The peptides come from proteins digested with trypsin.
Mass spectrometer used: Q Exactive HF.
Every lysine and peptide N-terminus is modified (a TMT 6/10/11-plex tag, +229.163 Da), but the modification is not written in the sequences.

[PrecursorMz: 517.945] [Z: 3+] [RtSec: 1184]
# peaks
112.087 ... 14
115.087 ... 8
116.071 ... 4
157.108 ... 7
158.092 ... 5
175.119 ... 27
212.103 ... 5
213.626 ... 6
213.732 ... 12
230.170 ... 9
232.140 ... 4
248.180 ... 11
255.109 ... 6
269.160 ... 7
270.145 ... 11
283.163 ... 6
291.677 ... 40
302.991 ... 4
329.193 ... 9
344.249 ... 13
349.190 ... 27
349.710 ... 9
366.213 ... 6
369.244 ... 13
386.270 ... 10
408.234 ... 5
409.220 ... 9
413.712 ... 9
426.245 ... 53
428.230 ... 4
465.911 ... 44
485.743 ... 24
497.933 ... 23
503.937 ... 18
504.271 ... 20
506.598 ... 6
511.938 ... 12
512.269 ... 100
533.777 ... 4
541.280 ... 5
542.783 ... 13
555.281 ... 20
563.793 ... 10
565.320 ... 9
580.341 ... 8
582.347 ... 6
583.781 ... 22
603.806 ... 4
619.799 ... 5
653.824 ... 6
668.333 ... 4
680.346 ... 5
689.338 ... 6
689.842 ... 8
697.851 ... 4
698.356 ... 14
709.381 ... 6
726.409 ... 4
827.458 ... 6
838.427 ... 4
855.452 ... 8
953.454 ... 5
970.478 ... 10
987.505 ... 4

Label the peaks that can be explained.
175.119 → y(1)
232.140 → y(2)
329.193 → y(3)
426.245 → y(4)
213.626 → y(4)(2+)
582.347 → y(5)
291.677 → y(5)(2+)
349.190 → y(6)(2+)
413.712 → y(7)(2+)
583.781 → y(10)(2+)
386.270 → b(1)
726.409 → b(4)
855.452 → b(5)
428.230 → b(5)(2+)
970.478 → b(6)
485.743 → b(6)(2+)
563.793 → b(7)(2+)
157.108 → y(1)-H2O
158.092 → y(1)-NH3
408.234 → y(4)-H2O
409.220 → y(4)-NH3
565.320 → y(5)-NH3
283.163 → y(5)-NH3(2+)
680.346 → y(6)-NH3
580.341 → b(3)-NH3
709.381 → b(4)-NH3
838.427 → b(5)-NH3
953.454 → b(6)-NH3
555.281 → b(7)-NH3(2+)
603.806 → b(8)-NH3(2+)
827.458 → a(5)
511.938 → precursor-H2O(3+)
512.269 → precursor-NH3(3+)
212.103 → internal PN
112.087 → imm. R-NH3
230.170 → tag ion

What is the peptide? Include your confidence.
RPNEEDRPPGR
Certainty: confident, 99%